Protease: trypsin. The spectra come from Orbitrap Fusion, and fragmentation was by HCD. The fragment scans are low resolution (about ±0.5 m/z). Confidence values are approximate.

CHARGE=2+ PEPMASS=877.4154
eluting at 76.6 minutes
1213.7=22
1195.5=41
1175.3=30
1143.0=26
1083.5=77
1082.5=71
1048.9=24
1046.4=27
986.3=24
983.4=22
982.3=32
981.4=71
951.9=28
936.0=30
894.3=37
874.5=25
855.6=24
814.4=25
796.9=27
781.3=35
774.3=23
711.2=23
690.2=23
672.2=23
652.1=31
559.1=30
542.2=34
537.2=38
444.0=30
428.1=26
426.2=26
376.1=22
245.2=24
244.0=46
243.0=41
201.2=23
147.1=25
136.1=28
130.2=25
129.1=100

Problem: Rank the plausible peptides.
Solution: [Acetyl]-AENSDITSLEDSFRK
Posterior probability: 0.99
Runners-up: nothing close

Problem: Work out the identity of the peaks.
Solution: y1-H2O 129.1 | y1 147.1 | b2 243.0 | b4-H2O 426.2 | b4 444.0 | y4 537.2 | y9 2+ 542.2 | b5 559.1 | y5 652.1 | b6 672.2 | y12-H2O 2+ 690.2 | y6 781.3 | y7 894.3 | y8 981.4 | y8 iso1 982.3 | y9 1082.5 | y10 1195.5

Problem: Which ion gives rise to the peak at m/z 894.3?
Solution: Peak m/z 894.3 -> y7: the last 7 residues (LEDSFRK), charge 1+.

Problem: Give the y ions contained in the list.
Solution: y1, y4, y5, y6, y7, y8, y9 and y10.